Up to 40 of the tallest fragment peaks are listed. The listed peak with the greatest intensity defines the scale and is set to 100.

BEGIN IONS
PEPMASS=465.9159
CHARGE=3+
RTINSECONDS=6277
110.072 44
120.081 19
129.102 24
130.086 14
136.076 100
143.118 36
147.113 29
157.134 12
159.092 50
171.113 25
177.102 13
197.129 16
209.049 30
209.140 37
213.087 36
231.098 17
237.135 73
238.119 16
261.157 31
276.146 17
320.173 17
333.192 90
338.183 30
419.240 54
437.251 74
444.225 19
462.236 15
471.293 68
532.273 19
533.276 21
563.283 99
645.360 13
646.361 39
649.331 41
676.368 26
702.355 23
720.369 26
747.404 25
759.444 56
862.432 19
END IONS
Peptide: HVTVPDAITEWK, probability 99%
Mass error: +4.6 ppm | Intensity explained: 65% | Backbone bonds with an ion: 10 of 11 | Protein: Alpha-2-macroglobulin-like protein 1 (A2ML1, A8K2U0) | Location: 753-764 | Organism: Homo sapiens | Order not fixed by the main ion series: H1-V2
Peak identities:
mz,ion
110.072,imm. H
129.102,y1-H2O
130.086,y1-NH3
147.113,y1
159.092,imm. W
197.129,int VP
209.140,a2
213.087,int PD
231.098,int TE
237.135,b2
320.173,b3-H2O
333.192,y2
338.183,b3
419.240,b4-H2O
437.251,b4
444.225,y3-H2O
462.236,y3
532.273,b10++
563.283,y4
649.331,b6
676.368,y5
702.355,b7-H2O
720.369,b7
747.404,y6
862.432,y7

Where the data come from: The analysed material came from Homo sapiens. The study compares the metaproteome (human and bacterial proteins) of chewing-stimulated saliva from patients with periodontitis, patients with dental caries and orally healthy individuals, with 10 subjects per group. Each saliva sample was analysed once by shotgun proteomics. Sample details: material: stimulated saliva; extract: LysC and trypsin digest; method: nano-LC C18 reversed phase, Q Exactive HF, top12 DDA HCD. The method of fragmentation was HCD.